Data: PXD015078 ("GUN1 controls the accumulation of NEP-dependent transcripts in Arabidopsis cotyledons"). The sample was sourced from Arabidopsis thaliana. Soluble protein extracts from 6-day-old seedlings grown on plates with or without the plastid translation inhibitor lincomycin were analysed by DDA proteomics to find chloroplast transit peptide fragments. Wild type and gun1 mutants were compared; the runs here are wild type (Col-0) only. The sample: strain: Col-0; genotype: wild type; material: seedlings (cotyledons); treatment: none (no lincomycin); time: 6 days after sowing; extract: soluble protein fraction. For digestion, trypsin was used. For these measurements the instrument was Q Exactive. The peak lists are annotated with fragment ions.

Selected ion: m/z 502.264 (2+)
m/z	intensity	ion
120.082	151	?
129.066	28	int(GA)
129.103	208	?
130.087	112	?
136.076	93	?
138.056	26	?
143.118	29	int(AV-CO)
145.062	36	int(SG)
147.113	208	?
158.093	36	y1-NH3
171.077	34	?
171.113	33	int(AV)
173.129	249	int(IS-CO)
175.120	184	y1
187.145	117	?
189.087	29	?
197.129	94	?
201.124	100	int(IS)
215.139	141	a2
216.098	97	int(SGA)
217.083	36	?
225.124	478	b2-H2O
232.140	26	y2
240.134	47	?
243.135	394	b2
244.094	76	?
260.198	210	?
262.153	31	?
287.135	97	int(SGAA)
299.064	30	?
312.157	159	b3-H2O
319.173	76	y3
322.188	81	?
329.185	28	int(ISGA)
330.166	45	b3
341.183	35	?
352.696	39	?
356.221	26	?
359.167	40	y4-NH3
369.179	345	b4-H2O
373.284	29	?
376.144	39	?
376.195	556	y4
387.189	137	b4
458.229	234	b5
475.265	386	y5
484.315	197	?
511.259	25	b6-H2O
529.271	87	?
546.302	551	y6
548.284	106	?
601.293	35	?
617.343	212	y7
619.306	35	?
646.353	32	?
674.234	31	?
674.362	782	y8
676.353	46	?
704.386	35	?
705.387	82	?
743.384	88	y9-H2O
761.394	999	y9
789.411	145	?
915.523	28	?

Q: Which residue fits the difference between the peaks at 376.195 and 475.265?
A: They sit 99.070 apart, and that matches valine (V) (residue mass 99.068).

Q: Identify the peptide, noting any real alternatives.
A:
1. (ac)-SISGAAVGSGR 99%